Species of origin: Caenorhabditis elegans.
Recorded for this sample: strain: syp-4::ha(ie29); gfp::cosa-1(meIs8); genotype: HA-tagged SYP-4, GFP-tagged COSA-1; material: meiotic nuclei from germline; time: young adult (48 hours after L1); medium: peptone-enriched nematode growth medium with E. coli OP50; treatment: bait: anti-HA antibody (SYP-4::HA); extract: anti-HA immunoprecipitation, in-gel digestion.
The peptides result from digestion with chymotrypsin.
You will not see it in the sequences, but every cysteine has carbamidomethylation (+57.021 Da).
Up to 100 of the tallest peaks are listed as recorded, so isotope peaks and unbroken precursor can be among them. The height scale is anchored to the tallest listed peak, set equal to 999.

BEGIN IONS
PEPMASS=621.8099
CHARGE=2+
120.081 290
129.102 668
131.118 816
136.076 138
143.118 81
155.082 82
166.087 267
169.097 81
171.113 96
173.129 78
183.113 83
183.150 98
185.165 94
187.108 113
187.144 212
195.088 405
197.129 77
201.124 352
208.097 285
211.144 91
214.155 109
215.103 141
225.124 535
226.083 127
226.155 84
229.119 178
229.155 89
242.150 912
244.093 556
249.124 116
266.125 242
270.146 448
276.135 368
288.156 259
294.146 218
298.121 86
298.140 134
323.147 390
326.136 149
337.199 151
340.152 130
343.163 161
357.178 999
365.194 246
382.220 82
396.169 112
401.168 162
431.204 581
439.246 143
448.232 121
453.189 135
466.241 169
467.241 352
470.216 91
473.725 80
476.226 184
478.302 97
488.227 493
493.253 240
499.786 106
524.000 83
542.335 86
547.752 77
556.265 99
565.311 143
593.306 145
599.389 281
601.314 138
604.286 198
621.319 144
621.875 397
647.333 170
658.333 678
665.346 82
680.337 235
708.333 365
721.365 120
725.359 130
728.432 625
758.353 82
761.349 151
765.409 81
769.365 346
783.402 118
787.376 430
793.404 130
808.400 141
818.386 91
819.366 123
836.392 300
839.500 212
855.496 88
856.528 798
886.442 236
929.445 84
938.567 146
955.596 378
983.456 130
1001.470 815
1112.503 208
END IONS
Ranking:
1) LQDVEGIGHQF - 0.99
Calculated monoisotopic mass: 1241.6041 Da | Precursor error: +1.0 ppm | Protein: Large ribosomal subunit protein bL9m (mrpl-9, Q95X39) | Location: 71-81 | Neutral mass: 1241.605 Da | Residues whose order the peaks leave open: L1-Q2
Marked peaks: 357.18 -> b3, 242.15 -> b2, 1001.47 -> y9, 658.33 -> y6, 431.20 -> y3, 225.12 -> b2-NH3, 488.23 -> y4, 787.38 -> y7, 323.15 -> internal GHQ, 276.14 -> y2-H2O, 769.37 -> y7-H2O, 120.08 -> Imm-F, 166.09 -> y1, 365.19 -> internal GIGH, 886.44 -> y8, 294.15 -> y2, 1112.50 -> y10-NH3, 466.24 -> b9-H2O²⁺, 401.17 -> internal DVEG, 343.16 -> internal QDV, 601.31 -> y5, 340.15 -> b3-NH3, 983.46 -> y9-H2O, 214.16 -> a2, 556.27 -> y10-H2O²⁺, 470.22 -> y4-H2O